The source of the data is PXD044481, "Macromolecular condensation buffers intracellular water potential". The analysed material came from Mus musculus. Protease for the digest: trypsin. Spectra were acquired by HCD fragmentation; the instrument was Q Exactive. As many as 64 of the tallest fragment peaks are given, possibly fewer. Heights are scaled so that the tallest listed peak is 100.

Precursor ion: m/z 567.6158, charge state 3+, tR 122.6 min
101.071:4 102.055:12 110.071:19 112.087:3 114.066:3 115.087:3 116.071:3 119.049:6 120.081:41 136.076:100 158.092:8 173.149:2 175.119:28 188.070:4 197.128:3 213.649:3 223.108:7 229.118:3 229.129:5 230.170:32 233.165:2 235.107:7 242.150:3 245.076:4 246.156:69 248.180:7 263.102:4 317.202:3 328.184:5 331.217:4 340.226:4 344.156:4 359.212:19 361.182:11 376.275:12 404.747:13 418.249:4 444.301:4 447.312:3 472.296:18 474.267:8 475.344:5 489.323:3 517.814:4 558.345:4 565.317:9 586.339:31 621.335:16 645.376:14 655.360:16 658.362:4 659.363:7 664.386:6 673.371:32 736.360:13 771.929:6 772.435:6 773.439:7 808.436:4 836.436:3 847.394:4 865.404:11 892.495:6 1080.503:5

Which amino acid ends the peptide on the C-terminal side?
It is arginine (R).

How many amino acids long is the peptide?
It contains 12 residues.

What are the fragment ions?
{"y1": 175.12, "y2": 246.16, "y3": 361.18, "y4": 474.27, "y5": 621.34, "y6": 736.36, "y7": 865.40, "b1": 359.21, "b2": 472.30, "b3": 586.34, "b4": 673.37, "b5": 836.44, "b7": 1080.50, "y1-NH3": 158.09, "y2-NH3": 229.13, "y3-NH3": 344.16, "y7-H2O": 847.39, "b4-H2O": 655.36, "a1": 331.22, "a2": 444.30, "a3": 558.35, "a4": 645.38, "a5": 808.44, "internal-LD": 229.12, "internal-DF-CO": 235.11, "internal-ED": 245.08, "internal-DF": 263.10, "E immonium": 102.06, "R-NH3 immonium": 112.09, "F immonium": 120.08, "Y immonium": 136.08, "intact tag": 230.17}

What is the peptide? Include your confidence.
(+229.16)-ELNSYEDFLDAR
Estimated confidence: high

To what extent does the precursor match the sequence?
The theoretical m/z is 567.6158, which gives an error of 0.0 ppm.

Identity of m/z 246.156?
What appears at m/z 246.156 is y2, namely the last 2 residues (AR), charge 1+.